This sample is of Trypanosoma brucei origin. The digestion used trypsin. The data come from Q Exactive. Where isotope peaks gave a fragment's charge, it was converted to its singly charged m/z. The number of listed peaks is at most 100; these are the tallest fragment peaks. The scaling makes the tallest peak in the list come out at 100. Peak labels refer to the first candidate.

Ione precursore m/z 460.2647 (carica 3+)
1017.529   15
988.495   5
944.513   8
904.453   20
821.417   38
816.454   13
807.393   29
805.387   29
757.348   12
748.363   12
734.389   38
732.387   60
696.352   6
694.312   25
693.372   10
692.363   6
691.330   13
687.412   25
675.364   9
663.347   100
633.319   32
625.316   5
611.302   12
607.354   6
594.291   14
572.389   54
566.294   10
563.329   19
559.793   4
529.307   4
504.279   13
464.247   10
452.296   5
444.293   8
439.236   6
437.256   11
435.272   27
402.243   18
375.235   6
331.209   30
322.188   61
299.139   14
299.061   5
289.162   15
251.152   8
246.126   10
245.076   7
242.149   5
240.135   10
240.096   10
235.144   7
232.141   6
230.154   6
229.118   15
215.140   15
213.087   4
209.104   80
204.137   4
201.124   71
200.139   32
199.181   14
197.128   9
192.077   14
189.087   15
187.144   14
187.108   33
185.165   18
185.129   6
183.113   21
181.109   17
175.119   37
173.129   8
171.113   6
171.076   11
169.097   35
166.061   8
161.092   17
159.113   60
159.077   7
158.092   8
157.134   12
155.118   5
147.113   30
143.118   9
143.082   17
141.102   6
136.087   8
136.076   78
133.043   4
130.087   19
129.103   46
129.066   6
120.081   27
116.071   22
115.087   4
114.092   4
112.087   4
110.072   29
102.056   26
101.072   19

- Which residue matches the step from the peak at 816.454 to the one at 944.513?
  For a gap of 128.059, the match is glutamine (Q), with residue mass 128.059.

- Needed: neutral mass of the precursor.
  Using (m/z − 1.00728) × 3, the mass is 1377.772 Da.

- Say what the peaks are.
  147.113 -> y1 | 230.154 -> y4++ | 572.389 -> y5 | 687.412 -> y6 | 816.454 -> y7 | 944.513 -> y8 | 529.307 -> y9++ | 209.104 -> b2 | 322.188 -> b3 | 435.272 -> b4 | 563.329 -> b5 | 692.363 -> b6 | 807.393 -> b7 | 129.103 -> y1-H2O | 130.087 -> y1-NH3 | 464.247 -> y8-NH3++ | 181.109 -> a2 | 101.072 -> Imm-Q | 102.056 -> Imm-E | 110.072 -> Imm-H | 112.087 -> Imm-R-NH3

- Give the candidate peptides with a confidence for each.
  AHILQEDIGVRK, probability 99%

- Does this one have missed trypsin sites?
  1 skipped, after R11.

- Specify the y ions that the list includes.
  y1, y4, y5, y6, y7, y8 and y9.

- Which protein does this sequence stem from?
  Paraflagellar rod protein (Tb03.5L5.480, Q580U4), residues 435 to 446.